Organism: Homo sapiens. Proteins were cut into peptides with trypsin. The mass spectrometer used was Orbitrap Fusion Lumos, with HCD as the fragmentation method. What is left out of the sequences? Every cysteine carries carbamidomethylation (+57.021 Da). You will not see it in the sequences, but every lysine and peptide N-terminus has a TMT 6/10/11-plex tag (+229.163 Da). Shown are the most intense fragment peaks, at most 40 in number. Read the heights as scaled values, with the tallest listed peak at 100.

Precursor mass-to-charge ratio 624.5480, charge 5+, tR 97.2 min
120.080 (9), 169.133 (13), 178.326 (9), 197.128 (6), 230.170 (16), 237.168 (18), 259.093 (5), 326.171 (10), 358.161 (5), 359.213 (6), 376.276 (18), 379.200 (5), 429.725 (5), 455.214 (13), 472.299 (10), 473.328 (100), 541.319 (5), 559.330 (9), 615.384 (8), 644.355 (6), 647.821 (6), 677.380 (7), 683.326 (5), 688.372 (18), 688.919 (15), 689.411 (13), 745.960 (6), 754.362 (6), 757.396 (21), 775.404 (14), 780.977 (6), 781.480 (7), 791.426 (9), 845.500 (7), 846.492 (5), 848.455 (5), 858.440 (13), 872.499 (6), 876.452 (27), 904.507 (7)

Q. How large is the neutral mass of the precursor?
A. Multiplying (m/z − 1.00728) by 5 gives a neutral mass of 3117.704 Da.

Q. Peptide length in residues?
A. Peptide length = 22 residues.

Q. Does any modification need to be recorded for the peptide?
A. No, none.

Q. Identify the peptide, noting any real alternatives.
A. EISESTPVEEVEALFKGDNLPK 99%

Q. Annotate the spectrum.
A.
- y2, 473.328
- b6, 876.452
- b5-H2O, 757.396
- b4, 688.372
- y1, 376.276
- y2^2, 237.168
- cleaved tag, 230.170
- y8^2, 688.919
- b5, 775.404
- int PVEE, 455.214
- int PV-CO, 169.133
- b6-H2O, 858.440
- int PVE, 326.171
- b2, 472.299
- b3, 559.330
- imm F, 120.080
- y7^2, 615.384
- y11^2, 845.500
- int FKGD, 677.380
- y10^2 M+1, 781.480
- int PV, 197.128
- b1, 359.213
- y6, 872.499
- y10^2, 780.977
- int KGDN, 644.355
- a6, 848.455
- b3-H2O, 541.319
- int EE, 259.093
- int VEE, 358.161
- int PVEEVE, 683.326